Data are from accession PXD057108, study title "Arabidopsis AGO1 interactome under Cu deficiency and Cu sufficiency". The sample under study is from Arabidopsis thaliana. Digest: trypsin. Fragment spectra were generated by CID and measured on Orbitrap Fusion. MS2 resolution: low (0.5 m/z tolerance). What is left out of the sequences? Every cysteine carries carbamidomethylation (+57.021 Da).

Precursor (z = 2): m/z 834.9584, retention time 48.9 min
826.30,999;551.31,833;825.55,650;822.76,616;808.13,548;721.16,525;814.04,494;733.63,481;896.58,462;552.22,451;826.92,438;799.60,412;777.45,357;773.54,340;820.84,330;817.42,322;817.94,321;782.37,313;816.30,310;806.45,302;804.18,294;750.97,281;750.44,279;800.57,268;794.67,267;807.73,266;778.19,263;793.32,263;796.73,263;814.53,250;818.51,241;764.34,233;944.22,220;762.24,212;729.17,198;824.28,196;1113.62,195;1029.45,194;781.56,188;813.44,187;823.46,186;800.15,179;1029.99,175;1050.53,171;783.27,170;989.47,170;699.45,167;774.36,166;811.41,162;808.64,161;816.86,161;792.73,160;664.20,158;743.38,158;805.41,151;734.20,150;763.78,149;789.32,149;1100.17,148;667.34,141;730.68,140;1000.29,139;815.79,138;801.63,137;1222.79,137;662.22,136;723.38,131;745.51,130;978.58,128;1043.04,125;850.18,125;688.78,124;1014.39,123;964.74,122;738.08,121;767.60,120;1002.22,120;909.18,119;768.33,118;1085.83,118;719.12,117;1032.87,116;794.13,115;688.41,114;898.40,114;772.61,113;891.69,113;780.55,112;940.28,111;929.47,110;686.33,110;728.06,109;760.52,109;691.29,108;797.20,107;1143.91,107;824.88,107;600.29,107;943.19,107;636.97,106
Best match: NLINAVRDGVGLENGK
Confidence in the match: 90%
Modified residues: none | Error: +4.1 ppm | Share of listed intensity explained: 12% | Cleavages seen: 4 of 15 | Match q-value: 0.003 | Precursor neutral mass: 1667.902 Da
Peak identities:
mz,ion
733.63,b14(2+)
773.54,y8
774.36,y8 isotope
781.56,b7
826.30,precursor-H2O(2+)
896.58,b8
1222.79,b12